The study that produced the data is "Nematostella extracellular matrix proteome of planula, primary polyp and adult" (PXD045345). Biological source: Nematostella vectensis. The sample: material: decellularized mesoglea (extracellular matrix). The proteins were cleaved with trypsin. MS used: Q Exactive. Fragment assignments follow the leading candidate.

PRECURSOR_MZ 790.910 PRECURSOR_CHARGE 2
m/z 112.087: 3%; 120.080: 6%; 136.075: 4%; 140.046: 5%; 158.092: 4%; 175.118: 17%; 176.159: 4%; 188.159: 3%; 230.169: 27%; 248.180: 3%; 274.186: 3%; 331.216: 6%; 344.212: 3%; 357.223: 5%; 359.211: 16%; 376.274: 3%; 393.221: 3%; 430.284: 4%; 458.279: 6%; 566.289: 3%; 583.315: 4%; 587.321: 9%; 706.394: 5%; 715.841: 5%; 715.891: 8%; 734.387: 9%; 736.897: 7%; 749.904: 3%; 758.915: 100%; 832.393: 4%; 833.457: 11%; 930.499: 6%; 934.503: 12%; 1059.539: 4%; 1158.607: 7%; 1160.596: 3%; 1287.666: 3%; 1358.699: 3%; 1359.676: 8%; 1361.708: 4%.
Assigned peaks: [(175.118, "y1 +R"), (274.186, "y2 +V"), (359.211, "b1 +(tmt)-E"), (458.279, "b2 +V"), (587.321, "b3 +E"), (734.387, "b4 +F"), (833.457, "b5 +V"), (934.503, "b6 +T"), (1160.596, "b8 +PE"), (158.092, "y1-NH3"), (357.223, "y3-CH4SO"), (583.315, "y5-CH4SO"), (930.499, "y8-CH4SO"), (1059.539, "y9-CH4SO"), (1158.607, "y10-CH4SO"), (331.216, "a1"), (430.284, "a2"), (706.394, "a4"), (758.915, "prec-CH4SO++"), (112.087, "immonium R-NH3"), (120.080, "immonium F"), (230.169, "whole tag")]
Proposed sequence: (tmt)-EVEFVTPEM(ox)VR, probability 0.99
Mods: a TMT 6/10/11-plex tag on the N-terminus and oxidation on M9
Calculated monoisotopic mass: 1579.8119 Da
Bond coverage: 9 of 10
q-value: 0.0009
Precursor neutral mass: 1579.805 Da
Order not fixed by the main ion series: P7-E8